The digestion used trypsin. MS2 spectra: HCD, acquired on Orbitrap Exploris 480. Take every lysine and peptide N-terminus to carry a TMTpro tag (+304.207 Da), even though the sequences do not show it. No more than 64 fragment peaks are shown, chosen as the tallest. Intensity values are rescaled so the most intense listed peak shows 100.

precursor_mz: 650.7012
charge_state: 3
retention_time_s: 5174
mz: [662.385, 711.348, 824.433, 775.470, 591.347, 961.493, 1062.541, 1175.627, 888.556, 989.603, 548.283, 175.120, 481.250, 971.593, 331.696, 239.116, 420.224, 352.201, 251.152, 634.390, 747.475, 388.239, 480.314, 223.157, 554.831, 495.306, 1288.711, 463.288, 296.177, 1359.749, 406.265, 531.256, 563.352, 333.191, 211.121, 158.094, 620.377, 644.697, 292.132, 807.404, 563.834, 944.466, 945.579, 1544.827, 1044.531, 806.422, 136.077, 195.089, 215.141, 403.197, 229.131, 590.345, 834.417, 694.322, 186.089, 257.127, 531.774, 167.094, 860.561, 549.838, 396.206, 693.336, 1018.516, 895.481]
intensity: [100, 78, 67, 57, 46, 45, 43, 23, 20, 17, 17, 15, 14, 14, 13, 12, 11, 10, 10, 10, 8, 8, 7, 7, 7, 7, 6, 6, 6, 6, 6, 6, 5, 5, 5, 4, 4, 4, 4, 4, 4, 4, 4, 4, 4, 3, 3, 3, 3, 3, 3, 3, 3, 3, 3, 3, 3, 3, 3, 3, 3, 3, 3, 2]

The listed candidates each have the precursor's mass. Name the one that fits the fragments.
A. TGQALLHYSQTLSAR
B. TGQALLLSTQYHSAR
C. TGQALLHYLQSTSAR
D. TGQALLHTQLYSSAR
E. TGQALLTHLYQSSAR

(E)
Ion matches (b and y): 14 for A, 14 for B, 14 for C, 17 for D and 23 for E.

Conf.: 99%
Peak labels: {"immonium Y": 136.08, "y1-NH3": 158.09, "y1": 175.12, "int GQ": 186.09, "int TH-CO": 211.12, "int LT": 215.14, "int HL-CO": 223.16, "y2-NH3": 229.13, "int TH": 239.12, "int HL": 251.15, "int GQA": 257.13, "int YQ": 292.13, "y3": 333.19, "int LTH": 352.20, "y4-NH3": 403.20, "b1": 406.27, "y4": 420.22, "b2": 463.29, "y8 2+": 481.25, "y5-NH3": 531.26, "y9 2+": 531.77, "y5": 548.28, "b8-H2O 2+": 554.83, "a3": 563.35, "b8 2+": 563.83, "b3": 591.35, "b9 2+": 620.38, "a4": 634.39, "precursor-H2O 3+": 644.70, "b4": 662.39, "y6-H2O": 693.34, "y6-NH3": 694.32, "y6": 711.35, "a5": 747.48, "b5": 775.47, "y7-H2O": 806.42, "y7-NH3": 807.40, "y7": 824.43, "a6": 860.56, "b6": 888.56, "y8-NH3": 944.47, "y8": 961.49, "b7-H2O": 971.59, "b7": 989.60, "y9-H2O": 1044.53, "y9": 1062.54, "y10": 1175.63, "y11": 1288.71, "y12": 1359.75, "y14": 1544.83}